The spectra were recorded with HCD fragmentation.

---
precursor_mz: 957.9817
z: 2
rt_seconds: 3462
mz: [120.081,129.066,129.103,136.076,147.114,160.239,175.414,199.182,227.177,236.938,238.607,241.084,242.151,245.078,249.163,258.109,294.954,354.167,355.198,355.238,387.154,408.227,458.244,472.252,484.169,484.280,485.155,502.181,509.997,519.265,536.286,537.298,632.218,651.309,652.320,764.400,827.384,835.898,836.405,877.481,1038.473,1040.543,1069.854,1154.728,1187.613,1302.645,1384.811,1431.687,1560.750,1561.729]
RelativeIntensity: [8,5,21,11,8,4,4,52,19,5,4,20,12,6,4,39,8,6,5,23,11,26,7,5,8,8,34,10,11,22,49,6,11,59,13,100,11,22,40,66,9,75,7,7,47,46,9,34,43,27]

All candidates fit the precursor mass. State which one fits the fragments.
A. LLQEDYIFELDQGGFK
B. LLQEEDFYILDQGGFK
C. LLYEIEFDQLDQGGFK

The answer is B.

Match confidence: 0.99
Identified fragments: y1 147.114; y4 408.227; y5 536.286; y6 651.309; y7 764.400; y8 877.481; y9 1040.543; y10 1187.613; y11 1302.645; y12 1431.687; y13 1560.750; b2 227.177; b3 355.238; b4 484.280; b8 1038.473; y1-H2O 129.103; y5-NH3 519.265; y14-H2O^2 835.898; a2 199.182; internal LQ 242.151; internal ED 245.078; internal QE 258.109; internal QEE 387.154; internal QEED 502.181; immonium F 120.081; immonium Y 136.076; y14-H2O^2 13C 836.405